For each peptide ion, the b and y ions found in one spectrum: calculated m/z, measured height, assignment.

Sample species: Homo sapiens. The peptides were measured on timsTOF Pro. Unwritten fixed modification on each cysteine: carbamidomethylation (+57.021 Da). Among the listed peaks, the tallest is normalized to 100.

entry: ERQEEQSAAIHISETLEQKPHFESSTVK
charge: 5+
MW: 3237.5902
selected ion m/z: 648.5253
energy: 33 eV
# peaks
246.181,28 (y2)
286.151,25 (b2)
414.210,57 (b3)
434.261,12 (y4)
515.233,25 (b9++)
516.261,43 (y9++)
521.293,28 (y5)
543.252,100 (b4)
580.309,62 (y10++)
640.305,3 (b11++)
644.338,33 (y11++)
650.336,15 (y6)
672.295,49 (b5)
696.847,32 (b12++)
708.859,23 (y12++)
740.363,17 (b13++)
765.402,47 (y13++)
797.404,17 (y7)
800.353,42 (b6)
804.884,26 (b14++)
815.925,31 (y14++)
855.408,48 (b15++)
880.447,46 (y15++)
887.385,27 (b7)
911.950,27 (b16++)
923.963,75 (y16++)
934.463,20 (y8)
958.422,22 (b8)
976.471,28 (b17++)
980.505,19 (y17++)
1029.460,20 (b9)
1031.516,68 (y9)
1049.034,24 (y18++)
1104.548,21 (b19++)
1105.576,19 (y19++)
1141.095,30 (y20++)
1142.544,21 (b10)
1159.611,22 (y10)

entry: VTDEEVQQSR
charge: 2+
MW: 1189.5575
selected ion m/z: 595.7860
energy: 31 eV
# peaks
390.210,75 (y3)
518.268,54 (y4)
746.379,100 (y6)
875.422,30 (y7)
929.421,36 (b8)
990.449,43 (y8)

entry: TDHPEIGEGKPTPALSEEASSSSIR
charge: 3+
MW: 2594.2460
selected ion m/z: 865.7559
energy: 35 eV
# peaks
354.141,79 (b3)
462.267,37 (y4)
549.299,60 (y5)
580.236,53 (b5)
618.807,75 (y12++)
667.333,7 (y13++)
693.320,58 (b6)
766.384,77 (y15++)
772.391,82 (b15++)
836.411,45 (y8)
858.942,45 (y17++)
880.429,78 (b17++)
936.406,50 (b9)
951.974,65 (y19++)
965.453,68 (y9)
980.468,46 (b19++)
1052.485,55 (y10)
1064.501,9 (b10)
1073.037,76 (y21++)
1121.563,100 (y22++)
1333.659,66 (y13)

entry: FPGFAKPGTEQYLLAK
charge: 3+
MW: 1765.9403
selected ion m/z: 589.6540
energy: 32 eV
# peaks
218.150,83 (y2)
302.150,71 (b3)
444.318,62 (y4)
560.306,58 (y10++)
580.790,100 (b11++)
607.381,51 (y5)
624.353,95 (y11++)
659.872,68 (y12++)
662.322,40 (b12++)
733.406,67 (y13++)
735.440,67 (y6)
761.917,71 (y14++)
810.443,46 (y15++)
810.925,66 (b15++)
864.483,53 (y7)
903.472,85 (b9)
1022.552,92 (y9)
1119.604,67 (y10)
1247.699,34 (y11)

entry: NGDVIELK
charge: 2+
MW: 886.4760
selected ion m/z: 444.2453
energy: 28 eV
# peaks
260.197,79 (y2)
389.239,37 (y3)
502.324,60 (y4)
601.392,11 (y5)
716.419,100 (y6)
773.440,13 (y7)

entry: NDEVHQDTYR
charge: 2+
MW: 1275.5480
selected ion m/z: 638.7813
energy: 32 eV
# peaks
359.120,70 (b3)
439.230,100 (y3)
458.188,58 (b4)
554.257,50 (y4)
682.315,52 (y5)
723.306,53 (b6)
819.374,57 (y6)
918.443,69 (y7)
1047.485,34 (y8)
1162.512,26 (y9)

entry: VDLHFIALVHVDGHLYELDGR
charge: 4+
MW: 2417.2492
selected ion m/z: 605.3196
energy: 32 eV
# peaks
232.140,68 (y2)
460.251,46 (y4)
465.246,53 (b4)
530.265,81 (y9++)
587.778,88 (y10++)
589.294,45 (y5)
612.314,46 (b5)
637.312,66 (y11++)
705.842,93 (y12++)
725.398,34 (b6)
752.357,79 (y6)
755.376,65 (y13++)
777.415,54 (b14++)
796.435,47 (b7)
847.436,43 (y15++)
865.441,36 (y7)
903.979,53 (y16++)
909.519,11 (b8)
977.513,51 (y17++)
1002.500,23 (y8)
1008.588,100 (b9)
1059.522,37 (y9)
1174.549,32 (y10)

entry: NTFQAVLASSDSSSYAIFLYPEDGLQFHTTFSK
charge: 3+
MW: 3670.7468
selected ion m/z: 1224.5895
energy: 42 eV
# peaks
491.225,78 (b4)
562.262,81 (b5)
583.304,58 (y10++)
661.330,65 (b6)
753.865,84 (y13++)
774.414,47 (b7)
835.396,75 (y14++)
845.452,70 (b8)
867.436,86 (y7)
932.484,81 (b9)
965.473,82 (y16++)
995.495,9 (y8)
1134.543,57 (b11)
1139.065,81 (y19++)
1182.581,27 (y20++)
1221.575,19 (b12)
1269.613,72 (y22++)
1280.627,75 (y11)
1370.642,82 (y24++)
1414.158,100 (y25++)
1449.677,7 (y26++)
1506.219,55 (y27++)
1506.722,48 (y13)

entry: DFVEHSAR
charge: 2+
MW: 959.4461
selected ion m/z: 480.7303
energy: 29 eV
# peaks
246.156,21 (y2)
263.103,22 (b2)
333.188,42 (y3)
362.171,15 (b3)
470.247,85 (y4)
599.290,96 (y5)
628.273,7 (b5)
698.358,100 (y6)
715.305,13 (b6)
845.426,13 (y7)

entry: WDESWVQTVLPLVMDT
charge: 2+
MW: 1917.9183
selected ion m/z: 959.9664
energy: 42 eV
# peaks
518.188,100 (b4)
675.338,61 (y6)
704.267,65 (b5)
788.422,59 (y7)
887.491,48 (y8)
931.394,57 (b7)
988.538,41 (y9)
1244.595,17 (b10)
1553.800,30 (b13)

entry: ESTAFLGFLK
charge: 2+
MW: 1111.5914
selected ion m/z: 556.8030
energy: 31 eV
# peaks
260.197,39 (y2)
407.265,40 (y3)
464.287,22 (y4)
536.235,33 (b5)
577.371,54 (y5)
724.439,69 (y6)
795.476,100 (y7)
896.524,58 (y8)
966.493,41 (b9)
983.556,27 (y9)

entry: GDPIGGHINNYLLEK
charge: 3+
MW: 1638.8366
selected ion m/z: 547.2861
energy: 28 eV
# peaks
270.108,66 (b3)
276.155,81 (y2)
389.239,55 (y3)
502.324,68 (y4)
572.311,55 (y9++)
600.822,43 (y10++)
629.333,100 (y11++)
665.387,52 (y5)
685.875,66 (y12++)
734.401,50 (y13++)
779.430,50 (y6)
861.421,43 (b9)
893.473,100 (y7)
1006.557,40 (y8)
1200.637,34 (y10)
1257.659,37 (y11)